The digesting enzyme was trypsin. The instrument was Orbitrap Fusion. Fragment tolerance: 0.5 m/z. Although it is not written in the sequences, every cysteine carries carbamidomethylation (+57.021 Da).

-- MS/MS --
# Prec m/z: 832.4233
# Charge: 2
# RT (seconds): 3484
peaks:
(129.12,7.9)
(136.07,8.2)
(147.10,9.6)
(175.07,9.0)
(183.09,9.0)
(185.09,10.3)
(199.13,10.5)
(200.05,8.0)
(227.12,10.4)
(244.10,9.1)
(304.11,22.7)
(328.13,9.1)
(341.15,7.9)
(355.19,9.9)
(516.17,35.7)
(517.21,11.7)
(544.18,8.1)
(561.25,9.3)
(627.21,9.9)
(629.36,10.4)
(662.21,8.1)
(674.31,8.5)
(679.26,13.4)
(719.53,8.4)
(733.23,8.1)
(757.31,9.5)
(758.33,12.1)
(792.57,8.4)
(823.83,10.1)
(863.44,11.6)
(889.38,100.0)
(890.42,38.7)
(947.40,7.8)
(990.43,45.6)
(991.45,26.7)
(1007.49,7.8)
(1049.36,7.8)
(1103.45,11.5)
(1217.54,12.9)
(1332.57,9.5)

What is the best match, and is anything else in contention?
* IAFDNLTPLYPDER (confidence 99%)

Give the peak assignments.
y7: 889.38
y8: 990.43
y7 isotope: 890.42
y4: 516.17
y8 isotope: 991.45
y2 or a3: 304.11
y5: 679.26
y10: 1217.54
b7-NH3: 758.33
y4 isotope: 517.21
y9: 1103.45
b2: 185.09
y11: 1332.57
b7-H2O: 757.31
b5: 561.25
y1: 175.07
b6: 674.31
imm Y: 136.07
y5-NH3: 662.21
b5-NH3: 544.18